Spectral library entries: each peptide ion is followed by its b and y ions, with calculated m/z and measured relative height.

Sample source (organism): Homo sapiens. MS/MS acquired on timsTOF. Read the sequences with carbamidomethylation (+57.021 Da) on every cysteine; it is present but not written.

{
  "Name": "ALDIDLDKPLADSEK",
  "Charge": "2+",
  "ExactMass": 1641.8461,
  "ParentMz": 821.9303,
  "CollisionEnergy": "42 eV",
  "peak_mz": [276.155, 300.155, 363.187, 413.239, 478.214, 528.266, 549.251, 641.350, 662.336, 756.377, 759.388, 887.483, 981.525, 1002.510, 1115.594, 1230.621, 1458.732],
  "rel": [13, 97, 47, 43, 35, 78, 39, 33, 27, 35, 100, 50, 18, 62, 45, 21, 19],
  "assignment": ["y2", "b3", "y3", "b4", "y4", "b5", "y5", "b6", "y6", "b7", "y7", "y8", "b9", "y9", "y10", "y11", "y13"]
}

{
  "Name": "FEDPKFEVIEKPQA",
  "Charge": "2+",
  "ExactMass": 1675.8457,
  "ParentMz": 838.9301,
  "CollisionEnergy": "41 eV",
  "peak_mz": [315.166, 392.145, 443.261, 489.198, 572.304, 617.293, 685.388, 764.361, 784.456, 893.404, 913.499, 992.472, 1060.567, 1105.556, 1188.662, 1234.599, 1362.694, 1400.742],
  "rel": [97, 55, 100, 28, 32, 64, 58, 29, 45, 38, 36, 37, 18, 55, 47, 26, 21, 18],
  "assignment": ["y3", "b3", "y4", "b4", "y5", "b5", "y6", "b6", "y7", "b7", "y8", "b8", "y9", "b9", "y10", "b10", "b11", "y12"]
}

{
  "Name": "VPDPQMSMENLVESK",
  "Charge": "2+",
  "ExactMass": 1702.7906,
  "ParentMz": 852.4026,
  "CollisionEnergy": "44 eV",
  "peak_mz": [234.145, 312.155, 462.256, 537.267, 575.340, 668.307, 689.383, 818.425, 886.380, 1015.422, 1036.498, 1167.538, 1392.650],
  "rel": [53, 52, 87, 75, 35, 50, 87, 55, 11, 36, 64, 100, 40],
  "assignment": ["y2", "b3", "y4", "b5", "y5", "b6", "y6", "y7", "b8", "b9", "y9", "y10", "y12"]
}

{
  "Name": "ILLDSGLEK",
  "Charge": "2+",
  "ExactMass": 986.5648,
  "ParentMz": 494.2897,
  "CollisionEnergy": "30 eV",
  "peak_mz": [389.239, 446.261, 533.293, 648.320, 761.404, 874.488],
  "rel": [30, 36, 33, 38, 100, 28],
  "assignment": ["y3", "y4", "y5", "y6", "y7", "y8"]
}

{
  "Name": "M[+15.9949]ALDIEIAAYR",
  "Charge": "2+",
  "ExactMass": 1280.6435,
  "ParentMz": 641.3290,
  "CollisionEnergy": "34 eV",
  "peak_mz": [332.164, 409.219, 447.191, 480.257, 593.341, 722.383, 835.467, 950.494, 1063.578],
  "rel": [92, 77, 100, 71, 65, 73, 96, 44, 50],
  "assignment": ["b3", "y3", "b4", "y4", "y5", "y6", "y7", "y8", "y9"]
}

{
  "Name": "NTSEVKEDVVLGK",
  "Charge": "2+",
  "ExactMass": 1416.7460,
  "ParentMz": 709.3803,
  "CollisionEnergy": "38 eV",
  "peak_mz": [317.218, 416.287, 432.173, 515.355, 531.241, 759.425, 887.520, 903.405, 986.588, 1002.474, 1202.663, 1214.626],
  "rel": [92, 54, 55, 31, 39, 30, 54, 26, 100, 32, 28, 48],
  "assignment": ["y3", "y4", "b4", "y5", "b5", "y7", "y8", "b8", "y9", "b9", "y11", "b11"]
}

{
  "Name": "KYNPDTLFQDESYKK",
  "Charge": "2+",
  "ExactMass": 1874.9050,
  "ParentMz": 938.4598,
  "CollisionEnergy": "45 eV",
  "peak_mz": [406.208, 618.288, 654.346, 897.431, 1044.500],
  "rel": [100, 62, 63, 28, 52],
  "assignment": ["b3", "b5", "y5", "y7", "y8"]
}

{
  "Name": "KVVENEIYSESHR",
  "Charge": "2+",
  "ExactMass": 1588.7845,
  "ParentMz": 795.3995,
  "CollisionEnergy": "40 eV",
  "peak_mz": [312.178, 456.282, 528.253, 570.325, 615.284, 699.367, 778.348, 812.451, 891.432, 1020.474, 1134.517, 1263.560, 1362.628, 1415.680, 1461.697],
  "rel": [31, 71, 51, 72, 68, 86, 100, 60, 67, 28, 67, 83, 75, 15, 82],
  "assignment": ["y2", "b4", "y4", "b5", "y5", "b6", "y6", "b7", "y7", "y8", "y9", "y10", "y11", "b12", "y12"]
}

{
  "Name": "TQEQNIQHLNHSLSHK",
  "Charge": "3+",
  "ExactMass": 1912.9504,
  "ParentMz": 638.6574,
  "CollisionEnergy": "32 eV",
  "peak_mz": [359.156, 371.204, 411.714, 546.775, 571.320, 600.815, 657.357, 708.379, 714.379, 778.408, 822.422, 842.929, 935.506, 1072.565],
  "rel": [29, 60, 49, 40, 33, 26, 94, 6, 22, 100, 31, 65, 6, 29],
  "assignment": ["b3", "y3", "y7++", "b9++", "y5", "y10++", "y11++", "y6", "y12++", "y13++", "y7", "y14++", "y8", "y9"]
}

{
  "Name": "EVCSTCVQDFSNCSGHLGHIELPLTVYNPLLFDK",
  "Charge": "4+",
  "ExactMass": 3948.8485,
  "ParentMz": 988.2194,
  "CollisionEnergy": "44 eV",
  "peak_mz": [389.149, 409.208, 476.181, 522.292, 577.229, 605.329, 635.376, 710.398, 732.429, 836.328, 846.472, 964.386, 1009.535, 1108.604, 1209.651, 1262.157, 1266.041, 1362.694],
  "rel": [44, 61, 14, 19, 29, 29, 11, 66, 100, 37, 28, 27, 35, 16, 21, 44, 31, 34],
  "assignment": ["b3", "y3", "b4", "y4", "b5", "y10++", "y5", "y12++", "y6", "b7", "y7", "b8", "y8", "y9", "y10", "y22++", "b22++", "y24++"]
}

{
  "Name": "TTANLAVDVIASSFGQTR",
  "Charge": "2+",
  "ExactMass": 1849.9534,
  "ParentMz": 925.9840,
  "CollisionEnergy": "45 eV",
  "peak_mz": [274.140, 276.167, 388.183, 461.247, 501.267, 572.304, 608.315, 671.372, 695.347, 782.379, 786.399, 853.416, 885.468, 966.500, 998.552, 1065.569, 1069.589, 1180.596, 1279.664, 1350.701, 1463.785],
  "rel": [54, 63, 18, 47, 46, 41, 47, 76, 60, 100, 61, 62, 58, 24, 15, 15, 17, 53, 43, 55, 37],
  "assignment": ["b3", "y2", "b4", "y4", "b5", "b6", "y5", "b7", "y6", "y7", "b8", "y8", "b9", "y9", "b10", "y10", "b11", "y11", "y12", "y13", "y14"]
}

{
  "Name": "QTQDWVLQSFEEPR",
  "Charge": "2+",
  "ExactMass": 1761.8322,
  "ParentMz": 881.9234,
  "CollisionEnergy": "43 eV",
  "peak_mz": [272.172, 358.172, 401.214, 473.199, 530.257, 659.278, 677.325, 758.347, 764.357, 871.431, 892.416, 999.489, 1005.500, 1086.521, 1104.568, 1362.632],
  "rel": [83, 49, 100, 60, 94, 59, 69, 52, 86, 85, 41, 82, 66, 10, 25, 70],
  "assignment": ["y2", "b3", "y3", "b4", "y4", "b5", "y5", "b6", "y6", "b7", "y7", "b8", "y8", "b9", "y9", "b11"]
}

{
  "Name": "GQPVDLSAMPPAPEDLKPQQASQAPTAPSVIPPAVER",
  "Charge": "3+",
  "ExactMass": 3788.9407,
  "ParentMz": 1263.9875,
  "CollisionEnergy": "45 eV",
  "peak_mz": [497.235, 571.320, 610.320, 697.352, 768.389, 899.429, 1064.610, 1093.535, 1446.267],
  "rel": [76, 81, 46, 56, 35, 100, 26, 71, 25],
  "assignment": ["b5", "y5", "b6", "b7", "b8", "b9", "y10", "b11", "y28++"]
}